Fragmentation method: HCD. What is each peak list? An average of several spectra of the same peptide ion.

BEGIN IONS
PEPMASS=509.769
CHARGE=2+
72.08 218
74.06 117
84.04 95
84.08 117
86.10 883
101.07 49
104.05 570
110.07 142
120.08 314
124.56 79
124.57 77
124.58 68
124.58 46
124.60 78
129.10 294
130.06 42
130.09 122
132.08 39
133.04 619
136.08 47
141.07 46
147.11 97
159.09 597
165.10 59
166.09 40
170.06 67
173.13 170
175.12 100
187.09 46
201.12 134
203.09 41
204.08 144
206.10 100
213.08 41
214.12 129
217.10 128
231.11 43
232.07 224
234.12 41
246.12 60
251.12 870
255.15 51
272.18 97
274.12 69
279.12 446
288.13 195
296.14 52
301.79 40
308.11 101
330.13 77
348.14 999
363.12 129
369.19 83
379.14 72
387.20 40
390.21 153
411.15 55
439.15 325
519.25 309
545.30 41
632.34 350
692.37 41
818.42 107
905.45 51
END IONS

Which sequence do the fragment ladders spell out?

The precursor, m/z 509.769 with charge state 2+, has neutral mass 1017.523 Da.

From a start of water plus a proton (19.018), the y ions read from the C-terminal end:
y1 175.12: +156.10 = R
y3 390.21: +215.09 = a gap that may be N + T, or Q + S (this step gives no order)
y4 519.25: +129.04 = E
y5 632.34: +113.09 = L/I
y6 818.42: +186.08 = W
y7 905.45: +87.03 = S
Going from the last y ion to the whole peptide (MH+): 113.08 = L/I

b series from the N-terminal end, starting value H+ (1.007):
b2 201.12: +200.11 = a gap that may be L/I + S, or T + V (this step gives no order)
b3 387.20: +186.08 = W

Result: LSWLE(215.09 Da)R, incomplete where a mass is shown. L = Leu or Ile.

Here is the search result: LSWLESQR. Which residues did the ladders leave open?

SQ accounts for the 215.09 gap (calc. 215.091).
The peptide's calculated mass is 1017.524 Da.

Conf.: 0.99
Labelled peaks: 86.10 -> immonium L/I, 251.12 -> y4-H2O^2+, 159.09 -> immonium W, 632.34 -> y5, 519.25 -> y4, 173.13 -> a2, 390.21 -> y3, 201.12 -> b2, 818.42 -> y6, 175.12 -> y1, 84.04 -> immonium E-H2O, 369.19 -> b3-H2O, 905.45 -> y7, 101.07 -> immonium Q, 387.20 -> b3